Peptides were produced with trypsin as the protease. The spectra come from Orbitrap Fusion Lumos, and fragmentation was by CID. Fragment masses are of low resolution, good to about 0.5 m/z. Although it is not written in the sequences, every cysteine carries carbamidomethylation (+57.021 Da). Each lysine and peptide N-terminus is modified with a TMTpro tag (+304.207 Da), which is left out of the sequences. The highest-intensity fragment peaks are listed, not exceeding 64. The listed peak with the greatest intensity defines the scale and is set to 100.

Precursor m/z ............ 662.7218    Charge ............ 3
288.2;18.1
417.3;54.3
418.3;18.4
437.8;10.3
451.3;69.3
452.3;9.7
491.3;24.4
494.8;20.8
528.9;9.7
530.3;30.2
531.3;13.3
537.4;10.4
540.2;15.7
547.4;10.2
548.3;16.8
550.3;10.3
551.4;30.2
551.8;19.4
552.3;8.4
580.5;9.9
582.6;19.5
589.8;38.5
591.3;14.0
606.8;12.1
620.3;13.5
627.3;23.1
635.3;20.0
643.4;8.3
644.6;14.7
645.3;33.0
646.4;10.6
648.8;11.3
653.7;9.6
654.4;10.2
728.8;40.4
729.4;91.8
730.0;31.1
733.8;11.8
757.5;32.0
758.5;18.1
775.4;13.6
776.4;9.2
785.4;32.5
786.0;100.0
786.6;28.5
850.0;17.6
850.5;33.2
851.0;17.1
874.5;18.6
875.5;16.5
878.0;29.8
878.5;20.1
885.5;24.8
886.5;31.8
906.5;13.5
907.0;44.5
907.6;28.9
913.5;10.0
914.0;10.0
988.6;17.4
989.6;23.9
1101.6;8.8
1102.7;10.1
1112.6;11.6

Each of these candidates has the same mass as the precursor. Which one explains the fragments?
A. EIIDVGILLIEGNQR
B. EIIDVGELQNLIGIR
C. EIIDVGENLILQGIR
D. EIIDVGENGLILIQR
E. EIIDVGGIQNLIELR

EIIDVGGIQNLIELR, option E.

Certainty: very high, 99%
Marked peaks:
* 288.2 = y2
* 417.3 = y3
* 418.3 = y3 M+1
* 494.8 = b7^2
* 530.3 = y4
* 531.3 = y4 M+1
* 547.4 = b2
* 551.4 = b8^2
* 643.4 = y5
* 729.4 = b11^2
* 757.5 = y6
* 758.5 = y6 M+1
* 775.4 = b4
* 786.0 = b12^2
* 850.5 = b13^2
* 874.5 = b5
* 885.5 = y7
* 906.5 = b14^2
* 913.5 = b6-H2O
* 988.6 = b7
* 1101.6 = b8
* 1112.6 = y10